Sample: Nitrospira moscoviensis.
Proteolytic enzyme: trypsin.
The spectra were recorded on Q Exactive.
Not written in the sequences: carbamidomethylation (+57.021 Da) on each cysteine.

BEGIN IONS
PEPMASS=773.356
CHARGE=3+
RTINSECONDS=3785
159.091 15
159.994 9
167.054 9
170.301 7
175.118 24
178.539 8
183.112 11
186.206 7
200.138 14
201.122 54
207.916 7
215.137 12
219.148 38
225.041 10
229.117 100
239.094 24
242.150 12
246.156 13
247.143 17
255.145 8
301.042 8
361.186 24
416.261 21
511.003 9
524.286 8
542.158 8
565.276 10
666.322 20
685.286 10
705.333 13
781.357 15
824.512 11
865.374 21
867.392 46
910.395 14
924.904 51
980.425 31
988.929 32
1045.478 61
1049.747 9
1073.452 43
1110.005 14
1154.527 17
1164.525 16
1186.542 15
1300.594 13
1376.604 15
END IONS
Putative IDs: {"VELQDSNRPDLWCCEGIAR": 0.99}
Mods: only the fixed ones
Monoisotopic mass: 2317.0580 Da
Share of listed intensity explained: 58%
From protein: phenylalanine--tRNA ligase (pheT, A0A0K2G731)
Residues: 51-69
Taxon: Nitrospira moscoviensis
Observed mass: 2317.046 Da
Fragment matches: imm(W) = 159.09, y1 = 175.12, a2 = 201.12, b2 = 229.12, int(LQ) = 242.15, y2 = 246.16, y4 = 416.26, y6 = 705.33, y7 = 865.37, y14++ = 867.39, y15++ = 924.90, b16++ = 980.43, y16++ = 988.93, y17++ = 1045.48, y18++ = 1110.01, b10 = 1154.53, y9 = 1164.53, y11 = 1376.60
Probable second peptide in the scan: FVNIYEDTATSMR [z=2] - b2 = 247.14, b3 = 361.19, y5 = 565.28, y6 = 666.32, y8 = 910.40, y9 = 1073.45, y10 = 1186.54